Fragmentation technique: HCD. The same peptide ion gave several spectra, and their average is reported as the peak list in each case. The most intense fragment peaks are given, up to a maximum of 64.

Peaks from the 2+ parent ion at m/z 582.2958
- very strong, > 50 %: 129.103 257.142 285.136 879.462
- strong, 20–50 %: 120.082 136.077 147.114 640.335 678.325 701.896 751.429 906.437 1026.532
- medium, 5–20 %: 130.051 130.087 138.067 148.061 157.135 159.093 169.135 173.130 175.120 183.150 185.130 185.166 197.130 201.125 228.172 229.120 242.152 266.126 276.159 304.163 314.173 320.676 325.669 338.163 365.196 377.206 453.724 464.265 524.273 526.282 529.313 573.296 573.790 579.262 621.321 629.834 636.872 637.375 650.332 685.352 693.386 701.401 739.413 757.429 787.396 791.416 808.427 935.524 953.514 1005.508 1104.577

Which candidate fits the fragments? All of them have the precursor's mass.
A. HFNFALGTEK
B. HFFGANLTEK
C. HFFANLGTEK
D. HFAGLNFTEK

Select D (HFAGLNFTEK). The b and y ion matches total 7 for A, 7 for B, 7 for C and 11 for D.

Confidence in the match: 99%
What each peak is:
imm(F)	120.082
y1-H2O+	129.103
y1-NH3+	130.087
y1+	147.114
internal AGL	242.152
a2+	257.142
y2+	276.159
b2+	285.136
b3-H2O+	338.163
y3+	377.206
y4+	524.273
b5+	526.282
precursor-H2O++	573.296
precursor-NH3++	573.790
b6+	640.335
b7+	787.396
y7+	808.427
y8+	879.462
y9+	1026.532